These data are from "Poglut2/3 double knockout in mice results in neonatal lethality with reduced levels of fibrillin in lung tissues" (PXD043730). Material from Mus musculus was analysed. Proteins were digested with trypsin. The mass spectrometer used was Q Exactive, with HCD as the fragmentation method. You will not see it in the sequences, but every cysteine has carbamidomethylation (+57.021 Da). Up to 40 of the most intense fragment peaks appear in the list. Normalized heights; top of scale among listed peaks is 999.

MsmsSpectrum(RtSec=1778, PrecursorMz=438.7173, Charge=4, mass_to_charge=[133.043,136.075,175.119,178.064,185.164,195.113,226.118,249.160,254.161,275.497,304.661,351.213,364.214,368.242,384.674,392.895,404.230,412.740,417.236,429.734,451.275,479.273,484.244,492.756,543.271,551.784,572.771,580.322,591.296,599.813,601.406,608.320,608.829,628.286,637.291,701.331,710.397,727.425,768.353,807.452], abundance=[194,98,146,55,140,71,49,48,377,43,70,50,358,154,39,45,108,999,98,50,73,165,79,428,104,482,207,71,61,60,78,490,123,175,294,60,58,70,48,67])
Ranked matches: {"RPPQECCPPELGRR": 0.99}
Mods: only the fixed ones | Elemental formula: C71H118N26O22S2 | Monoisotopic mass: 1750.8355 Da | Mass error: +2.6 ppm | Explained intensity: 75% | Bond coverage: 8 of 13 | Order not fixed by the main ion series: R1-P2, P9-R13
Explained peaks: 175.119 is y1, 727.425 is y6, 364.214 is y6²⁺, 412.740 is y7²⁺, 275.497 is y7³⁺, 492.756 is y8²⁺, 572.771 is y9²⁺, 637.291 is y10²⁺, 254.161 is b2, 351.213 is b3, 479.273 is b4, 608.320 is b5, 304.661 is b5²⁺, 768.353 is b6, 384.674 is b6²⁺, 710.397 is y6-NH3, 807.452 is y7-NH3, 404.230 is y7-NH3²⁺, 484.244 is y8-NH3²⁺, 628.286 is y10-H2O²⁺, 591.296 is b5-NH3, 451.275 is a4, 580.322 is a5, 195.113 is PP internal, 226.118 is PQ internal, 133.043 is imm C(cam)